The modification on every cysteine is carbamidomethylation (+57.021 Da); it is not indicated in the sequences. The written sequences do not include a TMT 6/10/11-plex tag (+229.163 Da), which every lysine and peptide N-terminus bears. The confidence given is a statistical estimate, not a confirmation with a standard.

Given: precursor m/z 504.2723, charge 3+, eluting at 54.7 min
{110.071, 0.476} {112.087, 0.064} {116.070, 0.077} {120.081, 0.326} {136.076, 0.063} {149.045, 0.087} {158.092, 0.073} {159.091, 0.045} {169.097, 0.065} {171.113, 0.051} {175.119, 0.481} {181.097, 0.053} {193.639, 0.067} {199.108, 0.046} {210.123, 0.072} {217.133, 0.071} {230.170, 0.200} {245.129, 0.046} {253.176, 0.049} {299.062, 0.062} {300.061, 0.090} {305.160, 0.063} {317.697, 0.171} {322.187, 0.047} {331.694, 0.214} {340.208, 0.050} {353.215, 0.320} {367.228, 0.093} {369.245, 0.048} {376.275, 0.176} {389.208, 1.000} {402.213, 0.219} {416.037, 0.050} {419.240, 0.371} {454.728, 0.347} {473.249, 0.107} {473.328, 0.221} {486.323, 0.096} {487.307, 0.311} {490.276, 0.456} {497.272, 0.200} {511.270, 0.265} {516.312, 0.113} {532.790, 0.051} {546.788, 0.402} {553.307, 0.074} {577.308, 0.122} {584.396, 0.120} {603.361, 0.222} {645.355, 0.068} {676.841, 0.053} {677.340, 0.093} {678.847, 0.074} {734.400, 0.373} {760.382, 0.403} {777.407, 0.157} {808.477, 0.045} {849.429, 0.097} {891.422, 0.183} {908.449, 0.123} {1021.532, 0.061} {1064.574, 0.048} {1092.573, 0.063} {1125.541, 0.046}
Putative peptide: RFEDMIAPFR (near certain, 99%)
Theoretical neutral mass: 1509.7965 Da
Error: -1.0 ppm
Matched intensity: 67%
Cleavages seen: 8 of 9
Protein's organism: Mus musculus
Neutral mass: 1509.795 Da
Order not shown by the fragments: F2-E3
What each peak is:
{110.071, 0.476} [?] {112.087, 0.064} [imm. R-NH3] {116.070, 0.077} [?] {120.081, 0.326} [imm. F] {136.076, 0.063} [?] {149.045, 0.087} [?] {158.092, 0.073} [y1-NH3] {159.091, 0.045} [?] {169.097, 0.065} [int(AP)] {171.113, 0.051} [?] {175.119, 0.481} [y1] {181.097, 0.053} [?] {193.639, 0.067} [b1 2+] {199.108, 0.046} [?] {210.123, 0.072} [y3 2+] {217.133, 0.071} [int(PF-CO)] {230.170, 0.200} [tag ion] {245.129, 0.046} [int(PF)] {253.176, 0.049} [?] {299.062, 0.062} [?] {300.061, 0.090} [?] {305.160, 0.063} [y2-NH3] {317.697, 0.171} [?] {322.187, 0.047} [y2] {331.694, 0.214} [b3 2+] {340.208, 0.050} [?] {353.215, 0.320} [?] {367.228, 0.093} [?] {369.245, 0.048} [?] {376.275, 0.176} [?] {389.208, 1.000} [b4 2+] {402.213, 0.219} [y3-NH3] {416.037, 0.050} [?] {419.240, 0.371} [y3] {454.728, 0.347} [b5 2+] {473.249, 0.107} [y4-NH3] {473.328, 0.221} [?] {486.323, 0.096} [?] {487.307, 0.311} [?] {490.276, 0.456} [y4] {497.272, 0.200} [?] {511.270, 0.265} [b6 2+] {516.312, 0.113} [b2-NH3] {532.790, 0.051} [?] {546.788, 0.402} [b7 2+] {553.307, 0.074} [?] {577.308, 0.122} [?] {584.396, 0.120} [?] {603.361, 0.222} [y5] {645.355, 0.068} [b3-NH3] {676.841, 0.053} [?] {677.340, 0.093} [?] {678.847, 0.074} [?] {734.400, 0.373} [y6] {760.382, 0.403} [b4-NH3] {777.407, 0.157} [b4] {808.477, 0.045} [?] {849.429, 0.097} [y7] {891.422, 0.183} [b5-NH3] {908.449, 0.123} [b5] {1021.532, 0.061} [b6] {1064.574, 0.048} [a7] {1092.573, 0.063} [b7] {1125.541, 0.046} [y9]

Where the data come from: Species: Mus musculus. Proteolytic enzyme: trypsin. Data were collected with HCD fragmentation on Orbitrap Exploris 240.